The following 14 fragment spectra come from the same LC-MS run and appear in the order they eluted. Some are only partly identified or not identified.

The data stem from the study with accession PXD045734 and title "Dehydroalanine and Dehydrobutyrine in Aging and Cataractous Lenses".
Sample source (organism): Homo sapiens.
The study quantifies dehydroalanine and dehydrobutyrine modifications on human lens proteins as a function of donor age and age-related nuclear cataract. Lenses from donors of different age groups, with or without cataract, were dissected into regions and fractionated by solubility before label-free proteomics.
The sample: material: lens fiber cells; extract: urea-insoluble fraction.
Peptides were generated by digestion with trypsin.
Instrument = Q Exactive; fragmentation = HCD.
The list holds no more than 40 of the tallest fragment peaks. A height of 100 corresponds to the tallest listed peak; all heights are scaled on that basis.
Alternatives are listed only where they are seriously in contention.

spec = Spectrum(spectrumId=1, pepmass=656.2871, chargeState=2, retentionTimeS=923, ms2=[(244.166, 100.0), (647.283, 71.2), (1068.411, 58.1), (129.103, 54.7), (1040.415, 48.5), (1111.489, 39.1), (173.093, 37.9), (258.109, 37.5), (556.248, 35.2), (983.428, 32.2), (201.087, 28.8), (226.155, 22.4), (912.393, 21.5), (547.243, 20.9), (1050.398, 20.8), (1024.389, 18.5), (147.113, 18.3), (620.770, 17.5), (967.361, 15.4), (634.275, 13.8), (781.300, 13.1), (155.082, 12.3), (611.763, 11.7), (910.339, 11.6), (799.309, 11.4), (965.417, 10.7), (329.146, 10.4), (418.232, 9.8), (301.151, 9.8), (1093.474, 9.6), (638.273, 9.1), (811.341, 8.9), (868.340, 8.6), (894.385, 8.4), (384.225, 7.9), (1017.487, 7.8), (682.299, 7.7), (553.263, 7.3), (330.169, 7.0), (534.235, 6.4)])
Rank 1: AEGAATEEEGTPK + a sodium ion in place of a proton (+21.982 Da) (site open), probability 90%
Peak identities: 244.17: y(2) | 647.28: precursor-H2O²⁺ | 1068.41: b(11) | 129.10: y(1)-H2O | 1040.42: a(11) | 1111.49: y(11) | 173.09: a(2) | 258.11: b(3) | 556.25: y(11)²⁺ | 983.43: y(9) | 201.09: b(2) | 226.16: y(2)-H2O | 912.39: y(8) | 547.24: y(11)-H2O²⁺ | 1050.40: b(11)-H2O | 147.11: y(1) | 620.77: y(12)²⁺ | 967.36: b(10) | 781.30: b(8) | 611.76: y(12)-H2O²⁺ | 910.34: b(9) | 965.42: y(9)-H2O | 329.15: b(4) | 301.15: a(4) | 1093.47: y(11)-H2O | 811.34: y(7) | 894.39: y(8)-H2O | 384.23: y(4)-H2O

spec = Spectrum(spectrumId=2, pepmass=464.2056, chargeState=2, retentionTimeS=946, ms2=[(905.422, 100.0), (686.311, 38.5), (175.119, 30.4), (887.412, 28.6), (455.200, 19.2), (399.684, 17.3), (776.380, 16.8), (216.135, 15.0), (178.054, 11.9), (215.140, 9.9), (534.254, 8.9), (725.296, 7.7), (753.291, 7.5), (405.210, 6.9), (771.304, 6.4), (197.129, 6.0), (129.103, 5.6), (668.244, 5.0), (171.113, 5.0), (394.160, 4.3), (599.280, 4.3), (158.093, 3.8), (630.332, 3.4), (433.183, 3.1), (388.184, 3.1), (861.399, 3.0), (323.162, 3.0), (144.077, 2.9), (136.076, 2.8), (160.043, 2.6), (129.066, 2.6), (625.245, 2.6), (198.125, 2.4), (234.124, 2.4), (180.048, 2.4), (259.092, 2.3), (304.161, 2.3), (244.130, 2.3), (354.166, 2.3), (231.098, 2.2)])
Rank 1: EIEETER and a sodium ion in place of a proton (+21.982 Da), position not fixed by the fragments, probability 90%
Peak identities: 175.12: y(1) | 455.20: precursor-H2O²⁺ | 776.38: y(6) | 534.25: y(4) | 725.30: a(6) | 753.29: b(6) | 405.21: y(3) | 394.16: b(3) | 158.09: y(1)-NH3 | 388.18: y(3)-NH3 | 304.16: y(2)

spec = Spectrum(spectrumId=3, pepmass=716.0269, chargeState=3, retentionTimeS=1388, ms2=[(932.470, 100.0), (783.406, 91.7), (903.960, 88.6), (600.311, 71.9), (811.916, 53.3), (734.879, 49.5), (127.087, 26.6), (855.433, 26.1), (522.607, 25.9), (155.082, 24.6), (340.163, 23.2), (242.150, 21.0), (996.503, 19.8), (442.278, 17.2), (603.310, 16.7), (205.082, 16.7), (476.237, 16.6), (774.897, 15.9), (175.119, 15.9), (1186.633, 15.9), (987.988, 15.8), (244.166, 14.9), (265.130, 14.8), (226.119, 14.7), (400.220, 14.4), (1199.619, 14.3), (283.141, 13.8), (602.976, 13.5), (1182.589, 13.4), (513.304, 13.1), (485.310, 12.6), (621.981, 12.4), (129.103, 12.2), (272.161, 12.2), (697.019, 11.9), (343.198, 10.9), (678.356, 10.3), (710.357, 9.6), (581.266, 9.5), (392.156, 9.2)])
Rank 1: GPQGPSGPP(ox)GVP(ox)GSP(ox)GSSRPGLR, probability 70%
Peak identities: 932.47: y(20)²⁺ | 783.41: y(16)²⁺ | 903.96: y(19)²⁺ | 600.31: y(12)²⁺ | 811.92: y(17)²⁺ | 734.88: y(15)²⁺ | 127.09: a(2) | 855.43: y(18)²⁺ | 155.08: b(2) | 340.16: b(4) | 996.50: y(21)²⁺ | 442.28: y(4) | 774.90: y(16)-NH3²⁺ | 175.12: y(1) | 987.99: y(21)-NH3²⁺ | 265.13: b(3)-H2O | 226.12: int PQ | 1199.62: y(12) | 283.14: b(3) | 1182.59: y(12)-NH3 | 621.98: y(20)³⁺ | 697.02: y(22)³⁺ | 678.36: y(14)²⁺ | 710.36: precursor-NH3³⁺ | 581.27: b(7)

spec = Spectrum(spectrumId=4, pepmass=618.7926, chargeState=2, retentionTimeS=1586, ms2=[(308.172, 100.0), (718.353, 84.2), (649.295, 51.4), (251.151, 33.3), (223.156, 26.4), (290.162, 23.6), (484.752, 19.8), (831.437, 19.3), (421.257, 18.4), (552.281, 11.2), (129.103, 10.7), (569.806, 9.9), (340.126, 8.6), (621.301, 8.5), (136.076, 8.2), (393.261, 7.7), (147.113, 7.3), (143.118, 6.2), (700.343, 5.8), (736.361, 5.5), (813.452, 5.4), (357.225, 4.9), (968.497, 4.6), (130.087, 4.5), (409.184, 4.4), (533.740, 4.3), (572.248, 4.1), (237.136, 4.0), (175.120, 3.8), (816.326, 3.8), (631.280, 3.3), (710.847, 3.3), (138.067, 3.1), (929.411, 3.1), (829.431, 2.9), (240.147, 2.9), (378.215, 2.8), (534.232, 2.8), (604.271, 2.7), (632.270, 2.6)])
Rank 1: AVHLPS(ph)GGQYK, probability 98%
Peak identities: 308.17: b(3) | 718.35: y(7)-H3PO4 | 251.15: int HL | 223.16: int HL-CO | 290.16: b(3)-H2O | 484.75: y(9)-H3PO4²⁺ | 831.44: y(8)-H3PO4 | 421.26: b(4) | 552.28: y(5) | 129.10: y(1)-H2O | 569.81: precursor-H3PO4²⁺ | 621.30: y(6)-H3PO4 | 136.08: immonium Y | 393.26: a(4) | 147.11: y(1) | 143.12: a(2) | 968.50: y(9)-H3PO4 | 130.09: y(1)-NH3 | 533.74: y(9)²⁺ | 237.14: int VH | 816.33: y(7) | 929.41: y(8) | 829.43: b(9)-H3PO4

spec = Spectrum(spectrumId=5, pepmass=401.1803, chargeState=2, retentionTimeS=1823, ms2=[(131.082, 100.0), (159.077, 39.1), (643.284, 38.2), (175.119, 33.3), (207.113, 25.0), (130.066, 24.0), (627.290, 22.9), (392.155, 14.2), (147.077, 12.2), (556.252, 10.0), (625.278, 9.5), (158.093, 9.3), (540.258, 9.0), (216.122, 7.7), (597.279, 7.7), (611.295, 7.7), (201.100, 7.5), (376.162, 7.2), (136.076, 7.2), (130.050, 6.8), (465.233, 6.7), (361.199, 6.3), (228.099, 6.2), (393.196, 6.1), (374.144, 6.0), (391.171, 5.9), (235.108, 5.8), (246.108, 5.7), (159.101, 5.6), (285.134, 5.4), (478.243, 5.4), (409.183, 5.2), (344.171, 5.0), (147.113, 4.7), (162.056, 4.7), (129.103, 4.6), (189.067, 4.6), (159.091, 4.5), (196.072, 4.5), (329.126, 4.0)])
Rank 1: ASSS(ph)TLR, probability 60%
Peak identities: 131.08: a(2) | 159.08: b(2) | 643.28: y(5) | 175.12: y(1) | 556.25: y(4) | 625.28: y(5)-H2O | 158.09: y(1)-NH3 | 228.10: b(3)-H2O | 246.11: b(3)

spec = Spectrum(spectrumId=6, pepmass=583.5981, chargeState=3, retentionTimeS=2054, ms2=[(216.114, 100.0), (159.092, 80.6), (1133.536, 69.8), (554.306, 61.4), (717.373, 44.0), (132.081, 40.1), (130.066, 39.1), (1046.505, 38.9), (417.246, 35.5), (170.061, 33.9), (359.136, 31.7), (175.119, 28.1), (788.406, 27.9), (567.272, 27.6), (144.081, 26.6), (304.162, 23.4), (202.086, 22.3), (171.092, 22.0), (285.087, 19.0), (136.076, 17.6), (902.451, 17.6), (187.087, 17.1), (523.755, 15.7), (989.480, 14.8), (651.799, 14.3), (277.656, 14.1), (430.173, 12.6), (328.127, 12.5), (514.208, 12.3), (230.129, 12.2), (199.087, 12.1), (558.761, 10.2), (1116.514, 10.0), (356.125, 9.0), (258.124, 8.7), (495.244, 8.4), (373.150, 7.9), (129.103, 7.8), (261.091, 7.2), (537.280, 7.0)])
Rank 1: (cam)-WDAWSGSNAYHIER, probability 45%; else WD(cam)AWSGSNAYHIER, probability 25%
The peaks do not settle the modification site.
Peak identities for the first candidate: 216.11: a(1) | 159.09: immonium W | 1133.54: y(10) | 554.31: y(4) | 717.37: y(5) | 1046.51: y(9) | 417.25: y(3) | 359.14: b(2) | 175.12: y(1) | 788.41: y(6) | 567.27: y(10)²⁺ | 304.16: y(2) | 136.08: immonium Y | 902.45: y(7) | 523.76: y(9)²⁺ | 989.48: y(8) | 651.80: y(11)-NH3²⁺ | 277.66: y(4)²⁺ | 430.17: b(3) | 230.13: int AW-CO | 558.76: y(10)-NH3²⁺ | 1116.51: y(10)-NH3 | 258.12: int AW | 495.24: y(8)²⁺ | 373.15: int DAW | 537.28: y(4)-NH3

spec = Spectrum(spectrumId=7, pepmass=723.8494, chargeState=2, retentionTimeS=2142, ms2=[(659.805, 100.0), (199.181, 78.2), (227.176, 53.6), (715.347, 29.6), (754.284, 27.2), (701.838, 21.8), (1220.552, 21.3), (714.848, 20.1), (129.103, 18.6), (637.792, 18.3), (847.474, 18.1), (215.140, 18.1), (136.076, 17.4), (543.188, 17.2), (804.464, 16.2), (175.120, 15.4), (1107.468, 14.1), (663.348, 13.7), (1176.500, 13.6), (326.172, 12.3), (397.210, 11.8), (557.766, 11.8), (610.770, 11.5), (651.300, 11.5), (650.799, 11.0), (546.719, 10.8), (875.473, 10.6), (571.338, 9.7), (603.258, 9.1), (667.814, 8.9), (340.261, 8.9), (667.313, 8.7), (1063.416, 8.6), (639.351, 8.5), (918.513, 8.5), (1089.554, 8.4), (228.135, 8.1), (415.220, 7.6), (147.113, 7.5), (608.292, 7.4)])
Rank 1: IILYENPNFTGK, carrying a calcium ion in place of two protons (+37.947 Da) at an undetermined site, probability 40%
Peak identities: 199.18: a(2) | 227.18: b(2) | 715.35: precursor-NH3²⁺ | 714.85: precursor-H2O²⁺ | 129.10: y(1)-H2O | 136.08: immonium Y | 663.35: y(6) | 610.77: y(10)²⁺ | 667.81: y(11)²⁺ isotope | 340.26: b(3) | 667.31: y(11)²⁺ | 147.11: y(1)

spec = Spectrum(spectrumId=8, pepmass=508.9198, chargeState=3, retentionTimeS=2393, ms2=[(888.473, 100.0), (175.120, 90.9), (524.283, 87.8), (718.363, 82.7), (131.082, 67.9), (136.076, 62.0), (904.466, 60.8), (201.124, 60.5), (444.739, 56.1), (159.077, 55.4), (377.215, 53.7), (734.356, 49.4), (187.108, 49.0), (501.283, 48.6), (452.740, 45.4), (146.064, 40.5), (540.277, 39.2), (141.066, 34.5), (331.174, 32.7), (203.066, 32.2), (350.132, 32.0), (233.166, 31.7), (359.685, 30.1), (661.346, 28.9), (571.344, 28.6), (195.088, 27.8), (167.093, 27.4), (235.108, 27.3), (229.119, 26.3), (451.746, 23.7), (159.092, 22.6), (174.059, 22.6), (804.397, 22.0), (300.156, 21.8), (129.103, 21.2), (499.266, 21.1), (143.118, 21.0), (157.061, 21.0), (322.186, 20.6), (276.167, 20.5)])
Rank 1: unassigned

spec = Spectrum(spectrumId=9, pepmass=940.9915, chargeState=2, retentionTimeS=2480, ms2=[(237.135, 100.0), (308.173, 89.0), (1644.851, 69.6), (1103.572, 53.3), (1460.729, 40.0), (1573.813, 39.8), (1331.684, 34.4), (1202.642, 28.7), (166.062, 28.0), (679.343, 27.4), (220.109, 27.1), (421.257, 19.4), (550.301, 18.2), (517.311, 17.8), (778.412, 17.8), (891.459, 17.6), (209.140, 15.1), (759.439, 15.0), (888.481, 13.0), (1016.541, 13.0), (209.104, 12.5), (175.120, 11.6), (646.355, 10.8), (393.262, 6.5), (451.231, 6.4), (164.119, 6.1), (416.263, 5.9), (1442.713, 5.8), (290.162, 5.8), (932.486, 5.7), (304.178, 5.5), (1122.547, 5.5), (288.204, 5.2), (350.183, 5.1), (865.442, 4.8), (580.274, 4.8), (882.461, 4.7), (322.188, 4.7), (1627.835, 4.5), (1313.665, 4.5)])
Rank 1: VHALEQ(deam)VSQELETQLR, probability 99%
Peak identities: 237.14: b(2) | 308.17: b(3) | 1644.85: y(14) | 1103.57: y(9) | 1460.73: y(12) | 1573.81: y(13) | 1331.68: y(11) | 1202.64: y(10) | 679.34: b(6) | 421.26: b(4) | 550.30: b(5) | 517.31: y(4) | 778.41: b(7) | 891.46: y(15)²⁺ | 209.14: a(2) | 759.44: y(6) | 888.48: y(7) | 1016.54: y(8) | 209.10: int HA | 175.12: y(1) | 646.36: y(5) | 393.26: a(4) | 451.23: int HALE | 416.26: y(3) | 1442.71: y(12)-H2O | 290.16: b(3)-H2O | 932.49: precursor-NH3²⁺ | 1122.55: b(10) | 288.20: y(2) | 865.44: b(8) | 882.46: y(15)-H2O²⁺ | 322.19: int HAL | 1627.84: y(14)-NH3 | 1313.67: y(11)-H2O

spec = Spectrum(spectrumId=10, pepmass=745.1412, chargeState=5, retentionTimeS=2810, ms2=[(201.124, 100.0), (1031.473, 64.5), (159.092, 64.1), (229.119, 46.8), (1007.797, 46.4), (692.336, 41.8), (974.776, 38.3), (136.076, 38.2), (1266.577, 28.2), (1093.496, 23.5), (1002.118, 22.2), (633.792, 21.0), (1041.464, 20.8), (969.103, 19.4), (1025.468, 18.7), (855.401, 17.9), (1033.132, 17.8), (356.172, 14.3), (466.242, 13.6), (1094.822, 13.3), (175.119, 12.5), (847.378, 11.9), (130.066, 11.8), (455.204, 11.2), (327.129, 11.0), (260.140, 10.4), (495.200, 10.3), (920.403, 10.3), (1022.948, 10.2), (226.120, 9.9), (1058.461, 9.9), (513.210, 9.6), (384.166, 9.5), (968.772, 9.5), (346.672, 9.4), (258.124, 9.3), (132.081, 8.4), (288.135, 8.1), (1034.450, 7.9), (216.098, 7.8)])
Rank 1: none found

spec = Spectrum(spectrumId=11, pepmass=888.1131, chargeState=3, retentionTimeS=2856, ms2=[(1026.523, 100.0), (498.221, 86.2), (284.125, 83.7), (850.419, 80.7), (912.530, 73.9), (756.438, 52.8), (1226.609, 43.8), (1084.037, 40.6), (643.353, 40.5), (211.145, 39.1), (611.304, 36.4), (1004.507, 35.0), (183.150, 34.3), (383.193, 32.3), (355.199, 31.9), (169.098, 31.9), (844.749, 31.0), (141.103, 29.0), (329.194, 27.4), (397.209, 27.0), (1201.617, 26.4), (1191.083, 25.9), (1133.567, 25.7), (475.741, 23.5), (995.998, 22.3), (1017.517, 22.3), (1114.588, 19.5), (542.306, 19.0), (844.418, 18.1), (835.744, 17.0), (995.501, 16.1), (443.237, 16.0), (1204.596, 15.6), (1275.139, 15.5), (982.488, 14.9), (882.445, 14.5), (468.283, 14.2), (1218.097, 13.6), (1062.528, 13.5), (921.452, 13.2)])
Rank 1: unidentified

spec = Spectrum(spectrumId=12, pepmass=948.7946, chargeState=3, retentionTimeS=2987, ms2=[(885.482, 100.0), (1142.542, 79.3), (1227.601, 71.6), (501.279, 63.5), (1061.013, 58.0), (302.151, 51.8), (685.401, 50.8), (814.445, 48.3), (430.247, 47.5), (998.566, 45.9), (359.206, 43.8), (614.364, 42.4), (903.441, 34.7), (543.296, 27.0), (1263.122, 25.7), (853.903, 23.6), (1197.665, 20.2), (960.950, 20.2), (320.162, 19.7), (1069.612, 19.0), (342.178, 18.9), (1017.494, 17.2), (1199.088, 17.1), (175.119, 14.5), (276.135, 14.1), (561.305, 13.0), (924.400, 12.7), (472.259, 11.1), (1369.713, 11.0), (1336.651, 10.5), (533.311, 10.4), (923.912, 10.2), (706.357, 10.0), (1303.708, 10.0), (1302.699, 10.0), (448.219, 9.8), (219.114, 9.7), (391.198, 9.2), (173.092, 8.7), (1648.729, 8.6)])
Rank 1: ATFAGLYSLDVGEEGDQAIAEALAAPSR with a sodium ion in place of a proton (+21.982 Da); the site is not settled, probability 90%
Peak identities: 885.48: y(9) | 1142.54: y(22)²⁺ | 1227.60: y(24)²⁺ | 501.28: y(5) | 1061.01: y(21)²⁺ | 302.15: b(3)-H2O | 685.40: y(7) | 814.45: y(8) | 430.25: y(4) | 998.57: y(10) | 359.21: y(3) | 614.36: y(6) | 903.44: y(18)²⁺ | 543.30: b(6)-H2O | 1263.12: y(25)²⁺ | 853.90: y(17)²⁺ | 1197.67: y(12) | 960.95: y(19)²⁺ | 320.16: b(3) | 1069.61: y(11) | 342.18: y(3)-NH3 | 1017.49: y(20)²⁺ | 1199.09: y(23)²⁺ | 175.12: y(1) | 276.14: int FAG | 561.31: b(6) | 1369.71: y(14) | 1336.65: y(26)²⁺ | 533.31: a(6) | 706.36: b(7)-H2O | 448.22: b(5) | 219.11: int FA | 391.20: b(4) | 173.09: b(2)

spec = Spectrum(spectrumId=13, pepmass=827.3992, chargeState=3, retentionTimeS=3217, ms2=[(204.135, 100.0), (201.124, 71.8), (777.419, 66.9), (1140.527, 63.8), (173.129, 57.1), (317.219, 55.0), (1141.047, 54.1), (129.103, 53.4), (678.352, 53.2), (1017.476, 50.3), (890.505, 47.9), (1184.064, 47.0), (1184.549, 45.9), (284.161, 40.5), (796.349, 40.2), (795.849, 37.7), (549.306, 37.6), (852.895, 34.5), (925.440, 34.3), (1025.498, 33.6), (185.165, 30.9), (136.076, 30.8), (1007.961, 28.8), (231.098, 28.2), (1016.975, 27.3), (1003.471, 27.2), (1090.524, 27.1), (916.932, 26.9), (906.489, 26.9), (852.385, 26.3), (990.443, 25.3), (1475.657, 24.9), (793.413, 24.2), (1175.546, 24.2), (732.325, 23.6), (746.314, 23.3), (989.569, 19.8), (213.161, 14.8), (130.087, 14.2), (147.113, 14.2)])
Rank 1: ISTESIQTYEETAVIVETMIGK with a calcium ion in place of two protons (+37.947 Da); the site is not settled, probability 90%
Peak identities: 204.14: y(2) | 201.12: b(2) | 777.42: y(7) | 1140.53: y(20)²⁺ | 173.13: a(2) | 317.22: y(3) | 129.10: y(1)-H2O | 678.35: y(6) | 1017.48: y(18)-NH3²⁺ isotope | 890.51: y(8) | 1184.06: y(21)²⁺ | 284.16: b(3)-H2O | 549.31: y(5) | 852.90: y(15)-NH3²⁺ | 925.44: y(16)²⁺ | 1025.50: y(18)²⁺ | 185.17: int VI-CO | 136.08: immonium Y | 231.10: int TE | 1016.98: y(18)-NH3²⁺ | 916.93: y(16)-NH3²⁺ | 1175.55: y(21)-NH3²⁺ | 989.57: y(9) | 213.16: int VI | 130.09: y(1)-NH3 | 147.11: y(1)

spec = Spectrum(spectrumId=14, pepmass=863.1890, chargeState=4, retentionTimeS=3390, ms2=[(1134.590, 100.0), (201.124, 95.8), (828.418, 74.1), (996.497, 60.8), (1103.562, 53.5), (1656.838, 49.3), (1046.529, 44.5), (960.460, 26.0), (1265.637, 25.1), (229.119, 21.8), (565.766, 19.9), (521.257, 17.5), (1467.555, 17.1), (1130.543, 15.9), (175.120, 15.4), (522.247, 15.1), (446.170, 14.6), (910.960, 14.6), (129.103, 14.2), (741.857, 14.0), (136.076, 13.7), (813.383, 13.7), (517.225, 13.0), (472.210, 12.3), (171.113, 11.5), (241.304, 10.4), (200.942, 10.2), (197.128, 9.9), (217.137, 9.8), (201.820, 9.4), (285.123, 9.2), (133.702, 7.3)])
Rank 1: DLGGSSAATEAVAILTATYPVGHMPYGWLTEIR selected as M+2, probability 90%
Peak identities: 1134.59: y(9) | 201.12: a(2) | 828.42: y(14)²⁺ | 1046.53: y(18)²⁺ | 960.46: y(16)²⁺ | 1265.64: y(10) | 229.12: b(2) | 1130.54: b(13) | 175.12: y(1) | 522.25: int PVGHM | 136.08: immonium Y | 517.23: b(6) | 171.11: int LG | 197.13: int PV